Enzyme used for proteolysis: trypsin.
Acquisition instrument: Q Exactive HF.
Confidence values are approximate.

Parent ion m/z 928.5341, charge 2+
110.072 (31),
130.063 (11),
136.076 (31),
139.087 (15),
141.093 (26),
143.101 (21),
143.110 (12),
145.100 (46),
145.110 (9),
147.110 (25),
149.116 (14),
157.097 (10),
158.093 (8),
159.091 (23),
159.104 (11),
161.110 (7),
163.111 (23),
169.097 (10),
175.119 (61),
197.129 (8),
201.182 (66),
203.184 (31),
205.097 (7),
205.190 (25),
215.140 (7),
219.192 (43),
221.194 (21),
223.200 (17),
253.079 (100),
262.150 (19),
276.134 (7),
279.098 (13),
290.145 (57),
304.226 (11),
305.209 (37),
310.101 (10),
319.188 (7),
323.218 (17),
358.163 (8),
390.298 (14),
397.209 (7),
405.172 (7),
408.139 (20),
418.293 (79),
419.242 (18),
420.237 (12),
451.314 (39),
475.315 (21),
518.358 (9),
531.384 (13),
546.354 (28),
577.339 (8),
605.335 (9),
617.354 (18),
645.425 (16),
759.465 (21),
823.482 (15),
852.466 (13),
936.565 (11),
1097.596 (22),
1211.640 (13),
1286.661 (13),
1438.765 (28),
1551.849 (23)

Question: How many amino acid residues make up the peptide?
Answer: Length: 15 residues.

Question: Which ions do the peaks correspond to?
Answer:
175.119 y1
290.145 y2
405.172 y3
1097.596 y10
1211.640 y11
1438.765 y14
418.293 b1
475.315 b2
546.354 b3
645.425 b4
759.465 b5
158.093 y1-NH3
390.298 a1
518.358 a3

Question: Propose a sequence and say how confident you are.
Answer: (itraq8)-IGAVNPVLNAVVDDR
Probability: 0.99

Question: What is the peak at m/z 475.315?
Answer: The ion at m/z 475.315 is b2, corresponding to the first 2 residues (IG), charge 1+.

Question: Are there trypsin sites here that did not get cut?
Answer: Zero.

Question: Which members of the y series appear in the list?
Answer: y1, y2, y3, y10, y11 and y14.

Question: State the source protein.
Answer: Fatty-acid amide hydrolase 2 (C7M84_015489, A0A3R7SM14), residues 173 to 187.